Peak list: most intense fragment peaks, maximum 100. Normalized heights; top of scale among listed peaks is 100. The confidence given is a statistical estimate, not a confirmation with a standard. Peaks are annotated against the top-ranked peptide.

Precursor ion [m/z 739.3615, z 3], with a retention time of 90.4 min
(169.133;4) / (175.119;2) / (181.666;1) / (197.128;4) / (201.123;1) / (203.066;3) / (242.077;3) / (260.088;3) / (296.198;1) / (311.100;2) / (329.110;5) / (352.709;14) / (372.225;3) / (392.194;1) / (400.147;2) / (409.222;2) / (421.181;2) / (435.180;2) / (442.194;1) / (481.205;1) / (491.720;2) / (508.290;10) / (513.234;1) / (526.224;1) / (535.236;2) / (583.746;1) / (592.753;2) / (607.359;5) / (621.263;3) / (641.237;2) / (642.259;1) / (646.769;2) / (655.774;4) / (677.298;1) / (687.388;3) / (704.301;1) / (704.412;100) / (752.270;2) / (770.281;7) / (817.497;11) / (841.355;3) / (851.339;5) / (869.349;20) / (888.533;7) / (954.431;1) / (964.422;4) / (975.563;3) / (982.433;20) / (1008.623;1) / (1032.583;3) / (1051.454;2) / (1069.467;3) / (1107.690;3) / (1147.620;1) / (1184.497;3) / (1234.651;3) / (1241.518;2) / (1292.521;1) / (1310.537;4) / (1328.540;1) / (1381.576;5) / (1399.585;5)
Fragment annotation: 175.119: y1 | 409.222: y3 | 508.290: y4 | 607.359: y5 | 704.412: y6 | 352.709: y6++ | 817.497: y7 | 888.533: y8 | 975.563: y9 | 1032.583: y10 | 1147.620: y11 | 1234.651: y12 | 481.205: b4 | 641.237: b5 | 770.281: b6 | 869.349: b7 | 435.180: b7++ | 982.433: b8 | 491.720: b8++ | 1069.467: b9 | 535.236: b9++ | 1184.497: b10 | 592.753: b10++ | 1241.518: b11 | 621.263: b11++ | 1328.540: b12 | 1399.585: b13 | 392.194: y3-NH3 | 687.388: y6-NH3 | 752.270: b6-H2O | 851.339: b7-H2O | 964.422: b8-H2O | 1051.454: b9-H2O | 583.746: b10-H2O++ | 1310.537: b12-H2O | 655.774: b12-H2O++ | 1381.576: b13-H2O | 201.123: a2 | 841.355: a7 | 169.133: internal PV-CO | 197.128: internal PV | 203.066: internal SD | 242.077: internal SDG-H2O | 260.088: internal SDG | 296.198: internal PVV
ID: EVDHC[+57.0215]EVISDGSAIPVVSFR - secure, 99%
Elemental formula: C95H150N26O33S
Theoretical neutral mass: 2215.0579 Da
Precursor mass error: +2.1 ppm
Matched intensity: 90%
Taxon: Mycobacterium tuberculosis
Observed mass: 2215.063 Da
Order not fixed by the main ion series: E1-H4, S18-F19

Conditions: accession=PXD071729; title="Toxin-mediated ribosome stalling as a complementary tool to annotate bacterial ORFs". The sample is from Mycobacterium tuberculosis H37Rv. The protease used was trypsin. MS/MS acquired on Orbitrap Eclipse.